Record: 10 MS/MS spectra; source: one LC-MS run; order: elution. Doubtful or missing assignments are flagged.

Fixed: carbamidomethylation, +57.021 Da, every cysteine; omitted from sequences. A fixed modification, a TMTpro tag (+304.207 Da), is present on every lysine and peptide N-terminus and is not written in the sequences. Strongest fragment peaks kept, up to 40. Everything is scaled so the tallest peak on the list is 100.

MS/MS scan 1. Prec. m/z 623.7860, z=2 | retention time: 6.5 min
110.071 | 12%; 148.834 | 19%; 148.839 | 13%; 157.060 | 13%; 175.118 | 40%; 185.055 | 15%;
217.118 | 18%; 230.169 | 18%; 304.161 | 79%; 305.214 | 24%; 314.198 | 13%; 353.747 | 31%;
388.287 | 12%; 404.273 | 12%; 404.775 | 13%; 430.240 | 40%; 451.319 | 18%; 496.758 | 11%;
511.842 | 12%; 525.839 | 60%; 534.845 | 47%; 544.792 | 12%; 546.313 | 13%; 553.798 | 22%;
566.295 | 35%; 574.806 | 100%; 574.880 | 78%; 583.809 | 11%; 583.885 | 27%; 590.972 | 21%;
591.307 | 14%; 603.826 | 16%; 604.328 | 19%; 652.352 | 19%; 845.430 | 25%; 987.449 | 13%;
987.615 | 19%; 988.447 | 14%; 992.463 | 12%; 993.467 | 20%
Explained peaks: -
Putative peptide: no reliable match

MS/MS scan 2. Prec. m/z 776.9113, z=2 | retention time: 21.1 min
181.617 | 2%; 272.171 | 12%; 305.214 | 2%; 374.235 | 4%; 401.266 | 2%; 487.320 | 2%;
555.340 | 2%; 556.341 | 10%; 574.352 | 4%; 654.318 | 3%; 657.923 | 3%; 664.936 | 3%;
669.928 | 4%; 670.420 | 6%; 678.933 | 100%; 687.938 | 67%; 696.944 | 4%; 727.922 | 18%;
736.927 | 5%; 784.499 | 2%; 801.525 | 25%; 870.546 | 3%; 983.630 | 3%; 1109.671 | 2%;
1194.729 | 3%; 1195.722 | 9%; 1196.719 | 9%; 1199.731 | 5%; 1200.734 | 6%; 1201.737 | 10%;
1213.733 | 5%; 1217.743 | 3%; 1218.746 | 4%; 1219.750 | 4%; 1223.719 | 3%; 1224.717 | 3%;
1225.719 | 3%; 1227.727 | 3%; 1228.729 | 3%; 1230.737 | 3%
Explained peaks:
272.171,y2
305.214,intact tag
401.266,y4^2
487.320,b2-H3PO4
654.318,b3-H3PO4
727.922,prec-H3PO4^2
784.499,y4-NH3
801.525,y4
870.546,y5-H3PO4
983.630,y6-H3PO4
Putative peptide: S(ph)LS(ph)PKPR
Conf.: strong, 90%
Precursor error: +0.5 ppm; Share of listed intensity explained: 20%; Bond coverage: 2 of 6; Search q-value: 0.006; From protein: Serine/threonine-protein kinase PRP4 homolog (PRP4K, Q13523); Protein positions: 354-360; Residues whose order the peaks leave open: S1-S3, P4-K5, P6-R7

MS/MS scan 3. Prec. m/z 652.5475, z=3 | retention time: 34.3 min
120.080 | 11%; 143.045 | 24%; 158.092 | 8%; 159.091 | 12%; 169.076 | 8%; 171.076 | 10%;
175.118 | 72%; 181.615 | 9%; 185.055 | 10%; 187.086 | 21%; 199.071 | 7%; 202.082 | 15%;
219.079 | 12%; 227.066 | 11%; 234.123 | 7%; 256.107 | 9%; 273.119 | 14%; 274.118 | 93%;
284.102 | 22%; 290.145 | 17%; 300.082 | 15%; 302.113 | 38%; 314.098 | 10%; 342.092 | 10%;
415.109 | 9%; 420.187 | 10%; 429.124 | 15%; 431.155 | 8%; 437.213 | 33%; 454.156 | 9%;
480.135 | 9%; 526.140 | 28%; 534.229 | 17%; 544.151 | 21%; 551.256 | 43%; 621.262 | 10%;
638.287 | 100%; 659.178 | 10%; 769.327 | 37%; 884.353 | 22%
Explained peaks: -
Putative peptide: none found

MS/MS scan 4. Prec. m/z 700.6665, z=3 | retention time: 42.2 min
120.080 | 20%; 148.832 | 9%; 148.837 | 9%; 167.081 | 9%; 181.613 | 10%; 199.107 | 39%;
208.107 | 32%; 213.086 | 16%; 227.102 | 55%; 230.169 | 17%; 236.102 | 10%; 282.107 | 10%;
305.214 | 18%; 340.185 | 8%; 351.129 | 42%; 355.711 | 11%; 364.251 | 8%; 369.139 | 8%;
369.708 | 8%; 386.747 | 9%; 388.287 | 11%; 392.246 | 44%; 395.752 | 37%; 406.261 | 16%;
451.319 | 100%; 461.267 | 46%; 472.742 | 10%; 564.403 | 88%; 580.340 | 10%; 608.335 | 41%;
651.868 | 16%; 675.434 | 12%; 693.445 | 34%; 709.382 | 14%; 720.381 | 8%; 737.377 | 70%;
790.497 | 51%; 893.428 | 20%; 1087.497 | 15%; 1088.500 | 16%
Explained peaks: -
Putative peptide: no confident match

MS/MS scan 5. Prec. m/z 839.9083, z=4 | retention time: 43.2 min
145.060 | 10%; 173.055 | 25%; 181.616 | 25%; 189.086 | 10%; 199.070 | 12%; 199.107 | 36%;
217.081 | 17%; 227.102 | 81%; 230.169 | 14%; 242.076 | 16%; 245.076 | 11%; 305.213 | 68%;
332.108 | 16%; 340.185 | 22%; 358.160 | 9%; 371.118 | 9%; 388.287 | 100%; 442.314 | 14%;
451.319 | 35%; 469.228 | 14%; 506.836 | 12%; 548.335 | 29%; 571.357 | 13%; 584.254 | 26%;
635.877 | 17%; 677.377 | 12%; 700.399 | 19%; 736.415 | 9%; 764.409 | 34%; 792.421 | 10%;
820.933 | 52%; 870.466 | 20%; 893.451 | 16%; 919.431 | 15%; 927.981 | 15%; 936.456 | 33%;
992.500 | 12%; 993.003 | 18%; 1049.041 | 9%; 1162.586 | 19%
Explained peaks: -
Putative peptide: no reliable match

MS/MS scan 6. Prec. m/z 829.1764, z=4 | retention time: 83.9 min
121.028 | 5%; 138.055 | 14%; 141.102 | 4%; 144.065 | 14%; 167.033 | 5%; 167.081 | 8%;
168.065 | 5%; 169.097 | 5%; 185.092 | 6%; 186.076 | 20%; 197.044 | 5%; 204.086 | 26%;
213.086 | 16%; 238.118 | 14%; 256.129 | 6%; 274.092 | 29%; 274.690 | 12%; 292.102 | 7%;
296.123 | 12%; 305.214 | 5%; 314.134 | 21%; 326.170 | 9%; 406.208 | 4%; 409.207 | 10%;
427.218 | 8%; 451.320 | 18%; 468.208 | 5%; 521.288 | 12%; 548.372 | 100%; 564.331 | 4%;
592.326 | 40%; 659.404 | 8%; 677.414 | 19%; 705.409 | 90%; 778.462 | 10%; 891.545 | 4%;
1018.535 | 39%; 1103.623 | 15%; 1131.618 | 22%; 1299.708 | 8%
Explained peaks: -
Putative peptide: no confident match

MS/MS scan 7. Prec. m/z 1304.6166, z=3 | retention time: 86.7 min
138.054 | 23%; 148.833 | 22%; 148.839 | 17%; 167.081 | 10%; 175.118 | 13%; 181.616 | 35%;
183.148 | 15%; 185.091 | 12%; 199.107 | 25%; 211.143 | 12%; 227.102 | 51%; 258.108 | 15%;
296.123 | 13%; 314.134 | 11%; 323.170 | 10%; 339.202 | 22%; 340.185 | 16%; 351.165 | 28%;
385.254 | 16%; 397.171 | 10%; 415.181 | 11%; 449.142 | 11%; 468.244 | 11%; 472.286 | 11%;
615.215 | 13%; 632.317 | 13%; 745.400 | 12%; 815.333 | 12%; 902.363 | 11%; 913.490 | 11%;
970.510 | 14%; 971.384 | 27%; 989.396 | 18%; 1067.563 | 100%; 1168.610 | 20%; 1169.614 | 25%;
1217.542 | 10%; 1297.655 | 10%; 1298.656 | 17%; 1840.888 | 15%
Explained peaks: -
Putative peptide: unknown

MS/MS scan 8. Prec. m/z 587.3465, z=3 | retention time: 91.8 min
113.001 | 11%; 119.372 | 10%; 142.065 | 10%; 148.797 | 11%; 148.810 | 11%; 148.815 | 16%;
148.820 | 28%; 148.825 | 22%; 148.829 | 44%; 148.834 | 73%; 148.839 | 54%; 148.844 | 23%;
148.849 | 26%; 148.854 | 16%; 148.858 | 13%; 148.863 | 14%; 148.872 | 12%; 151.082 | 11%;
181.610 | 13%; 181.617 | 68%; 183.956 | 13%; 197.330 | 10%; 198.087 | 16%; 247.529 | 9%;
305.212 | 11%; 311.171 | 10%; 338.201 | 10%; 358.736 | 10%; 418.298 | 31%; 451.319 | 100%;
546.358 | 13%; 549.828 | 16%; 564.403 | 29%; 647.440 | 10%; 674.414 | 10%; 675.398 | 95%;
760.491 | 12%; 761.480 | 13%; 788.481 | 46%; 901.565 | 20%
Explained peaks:
305.212,intact tag
418.298,b1
451.319,y1
546.358,b2
675.398,b3
760.491,a4
761.480,y4-H3PO4
788.481,b4
901.565,b5
Putative peptide: IQEILT(ph)QVK
Conf.: strong, 90%
Precursor error: +2.0 ppm; Share of listed intensity explained: 35%; Bond coverage: 6 of 8; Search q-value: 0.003; From protein: Insulin-like growth factor 2 mRNA-binding protein 3 (IGF2BP3, O00425); Protein positions: 553-561; Residues whose order the peaks leave open: T6-V8

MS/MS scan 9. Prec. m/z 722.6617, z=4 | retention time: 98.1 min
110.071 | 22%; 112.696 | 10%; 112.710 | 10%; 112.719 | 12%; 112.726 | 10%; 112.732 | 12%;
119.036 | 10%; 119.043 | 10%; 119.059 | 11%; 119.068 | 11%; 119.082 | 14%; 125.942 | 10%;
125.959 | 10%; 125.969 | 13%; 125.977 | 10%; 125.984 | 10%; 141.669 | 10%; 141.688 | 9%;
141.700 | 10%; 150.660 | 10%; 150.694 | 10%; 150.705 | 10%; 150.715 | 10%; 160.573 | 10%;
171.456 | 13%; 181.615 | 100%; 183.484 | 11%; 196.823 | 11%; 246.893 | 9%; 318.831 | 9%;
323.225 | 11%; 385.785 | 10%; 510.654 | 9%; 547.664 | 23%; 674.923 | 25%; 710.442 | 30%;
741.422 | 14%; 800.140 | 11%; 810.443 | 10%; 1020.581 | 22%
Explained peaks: -
Putative peptide: no reliable match

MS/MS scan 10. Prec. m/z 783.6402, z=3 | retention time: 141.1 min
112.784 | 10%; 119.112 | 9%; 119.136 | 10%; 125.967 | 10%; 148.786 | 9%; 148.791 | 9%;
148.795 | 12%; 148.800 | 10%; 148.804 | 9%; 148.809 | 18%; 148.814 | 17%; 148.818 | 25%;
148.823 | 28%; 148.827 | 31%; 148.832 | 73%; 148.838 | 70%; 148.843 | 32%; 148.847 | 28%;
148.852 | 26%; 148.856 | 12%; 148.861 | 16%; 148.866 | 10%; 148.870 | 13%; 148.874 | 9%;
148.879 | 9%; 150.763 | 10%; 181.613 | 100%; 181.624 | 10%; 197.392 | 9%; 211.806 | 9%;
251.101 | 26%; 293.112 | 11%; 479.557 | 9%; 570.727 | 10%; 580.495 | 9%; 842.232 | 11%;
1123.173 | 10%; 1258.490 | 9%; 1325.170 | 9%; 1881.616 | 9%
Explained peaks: -
Putative peptide: no peptide assigned

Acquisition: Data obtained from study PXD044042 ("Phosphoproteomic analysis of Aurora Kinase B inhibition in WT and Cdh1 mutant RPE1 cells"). Sample source (organism): Homo sapiens. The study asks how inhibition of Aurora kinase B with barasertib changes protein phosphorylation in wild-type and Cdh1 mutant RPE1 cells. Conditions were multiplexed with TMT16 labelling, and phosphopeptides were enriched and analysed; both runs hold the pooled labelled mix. Recorded for this sample: strain: RPE1; material: cells; tmt mix: wild type and Cdh1 mutant, barasertib and untreated. Digested with trypsin. Fragmentation was carried out by HCD, with Orbitrap Eclipse as the instrument.